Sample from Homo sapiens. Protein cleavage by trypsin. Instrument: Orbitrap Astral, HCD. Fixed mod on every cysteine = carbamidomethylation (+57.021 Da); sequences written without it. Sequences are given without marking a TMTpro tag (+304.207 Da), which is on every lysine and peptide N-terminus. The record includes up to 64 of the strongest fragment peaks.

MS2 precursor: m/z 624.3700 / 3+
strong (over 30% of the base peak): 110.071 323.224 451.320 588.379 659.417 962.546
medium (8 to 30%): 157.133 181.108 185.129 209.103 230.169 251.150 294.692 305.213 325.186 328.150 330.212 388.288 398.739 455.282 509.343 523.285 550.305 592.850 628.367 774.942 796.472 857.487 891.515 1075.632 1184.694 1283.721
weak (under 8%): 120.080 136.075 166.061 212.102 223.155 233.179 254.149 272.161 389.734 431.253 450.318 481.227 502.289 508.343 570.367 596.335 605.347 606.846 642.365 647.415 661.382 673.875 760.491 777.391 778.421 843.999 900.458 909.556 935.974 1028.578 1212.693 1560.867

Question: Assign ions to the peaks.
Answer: y1+ 451.32; immonium H 110.07; y2+ 588.38; y3+ 659.42; b7+ 962.55; b8+ 1075.63; internal AL-CO 157.13; tag ion 305.21; internal HA 209.10; y2++ 294.69; y4+ 796.47; y4++ 398.74; internal HA-CO 181.11; y3++ 330.21; y5++ 455.28; internal AL 185.13; a9+ 1184.69; internal LH 251.15; b10+ 1283.72; b9++ 606.85; internal LSA-H2O 254.15; b10++ 642.37; internal LH-CO 223.16; b5+ 760.49; y2-H2O+ 570.37; internal LSA 272.16; b9+ 1212.69; y5+ 909.56

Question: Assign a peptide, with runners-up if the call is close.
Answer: ALSALSDLHAHK (prob. 99%)

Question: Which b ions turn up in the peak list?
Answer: b5, b7, b8, b9 and b10.

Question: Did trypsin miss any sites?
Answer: Missed cleavages: none.